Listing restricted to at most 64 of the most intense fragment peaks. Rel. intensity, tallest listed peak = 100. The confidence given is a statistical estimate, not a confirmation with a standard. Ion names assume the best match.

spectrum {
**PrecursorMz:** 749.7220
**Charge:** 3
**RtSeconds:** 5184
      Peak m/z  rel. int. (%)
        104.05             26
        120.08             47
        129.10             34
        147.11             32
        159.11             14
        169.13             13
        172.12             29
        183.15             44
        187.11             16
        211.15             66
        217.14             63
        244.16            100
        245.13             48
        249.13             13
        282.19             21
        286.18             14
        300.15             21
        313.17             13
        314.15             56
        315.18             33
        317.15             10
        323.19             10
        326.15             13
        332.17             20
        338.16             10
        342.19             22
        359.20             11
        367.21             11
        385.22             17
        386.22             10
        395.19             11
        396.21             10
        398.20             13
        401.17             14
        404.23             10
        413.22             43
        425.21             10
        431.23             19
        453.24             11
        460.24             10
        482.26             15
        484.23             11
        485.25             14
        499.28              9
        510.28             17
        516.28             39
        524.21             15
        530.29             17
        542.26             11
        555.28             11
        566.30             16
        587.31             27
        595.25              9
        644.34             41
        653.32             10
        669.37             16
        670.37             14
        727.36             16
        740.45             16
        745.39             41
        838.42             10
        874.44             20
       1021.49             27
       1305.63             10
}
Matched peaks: {"147.11": "y(1)", "244.16": "y(2)", "516.28": "y(6)", "587.31": "y(7)", "644.34": "y(8)", "745.39": "y(9)", "874.44": "y(10)", "1021.49": "y(11)", "1305.63": "y(15)", "653.32": "y(15)^2", "245.13": "b(2)", "332.17": "b(3)", "431.23": "b(4)", "530.29": "b(5)", "740.45": "b(7)", "129.10": "y(1)-18", "727.36": "y(9)-18", "314.15": "b(3)-18", "413.22": "b(4)-18", "217.14": "a(2)", "183.15": "internal PL-28", "211.15": "internal PL", "286.18": "internal SVV", "342.19": "internal PLM", "104.05": "immonium M", "120.08": "immonium F"}
Proposed peptides:
  MLSVVPLMAGGGLFETGAGGSAPK: 0.99
Precursor mass error: +0.1 ppm | Cleavages seen: 14 of 23 | Species: Corynebacterium glutamicum | Neutral mass: 2246.144 Da

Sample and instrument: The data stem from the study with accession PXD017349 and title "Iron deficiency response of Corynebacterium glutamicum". Taxonomy: Corynebacterium glutamicum ATCC 13032. Sample details: strain: ATCC 13032; genotype: wild type; material: cells; medium: glucose minimal medium; time: late exponential phase; treatment: regular iron; dose: 36 µM iron. Digest: trypsin. What were the spectra measured on? TripleTOF 6600.